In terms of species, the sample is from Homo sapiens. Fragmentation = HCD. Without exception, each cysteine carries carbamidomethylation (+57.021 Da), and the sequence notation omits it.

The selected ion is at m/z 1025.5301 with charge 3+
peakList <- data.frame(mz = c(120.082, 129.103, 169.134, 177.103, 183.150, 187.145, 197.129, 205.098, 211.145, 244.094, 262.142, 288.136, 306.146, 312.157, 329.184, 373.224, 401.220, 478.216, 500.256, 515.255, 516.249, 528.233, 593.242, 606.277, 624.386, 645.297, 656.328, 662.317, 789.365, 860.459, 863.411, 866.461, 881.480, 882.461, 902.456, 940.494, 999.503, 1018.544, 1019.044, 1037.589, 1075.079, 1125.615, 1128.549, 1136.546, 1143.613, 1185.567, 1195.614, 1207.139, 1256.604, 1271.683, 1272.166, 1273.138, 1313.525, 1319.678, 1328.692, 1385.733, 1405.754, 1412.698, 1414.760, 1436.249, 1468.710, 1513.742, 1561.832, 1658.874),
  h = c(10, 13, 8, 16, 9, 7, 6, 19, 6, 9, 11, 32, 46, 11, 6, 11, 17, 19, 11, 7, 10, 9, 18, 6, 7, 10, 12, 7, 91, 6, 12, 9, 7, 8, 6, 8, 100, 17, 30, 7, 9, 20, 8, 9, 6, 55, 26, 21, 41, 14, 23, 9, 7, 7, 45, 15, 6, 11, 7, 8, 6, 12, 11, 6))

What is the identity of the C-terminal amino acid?
The residue is aspartate (D).

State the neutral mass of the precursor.
From (m/z − 1.00728) × 3 we get 3073.568 Da.

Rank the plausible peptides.
GFTINEYTIRPLGVTGVAGEPLPVDSEKD, near certain

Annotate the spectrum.
120.082 [imm. F]; 169.134 [int(PV-CO)]; 177.103 [a2]; 183.150 [int(PL-CO)]; 197.129 [int(PV)]; 205.098 [b2]; 211.145 [int(PL)]; 244.094 [int(NE)]; 262.142 [y2]; 288.136 [b3-H2O]; 306.146 [b3]; 312.157 [int(PVD)]; 329.184 [int(TIN)]; 401.220 [b4-H2O]; 478.216 [y4]; 500.256 [y9++]; 516.249 [b5-NH3]; 528.233 [int(PVDSE)]; 593.242 [y5]; 645.297 [b6-NH3]; 656.328 [int(PVDSEK)]; 662.317 [b6]; 789.365 [y7]; 860.459 [b16++]; 902.456 [y8]; 940.494 [y19++]; 999.503 [y9]; 1018.544 [y20++]; 1019.044 [y20++ M+1]; 1075.079 [y21++]; 1125.615 [y22++]; 1128.549 [y10]; 1143.613 [b22++]; 1185.567 [y11]; 1195.614 [b10]; 1207.139 [y23++]; 1256.604 [y12]; 1319.678 [y25-H2O++]; 1328.692 [y25++]; 1405.754 [b12]; 1412.698 [y14]; 1513.742 [y15]; 1561.832 [b14]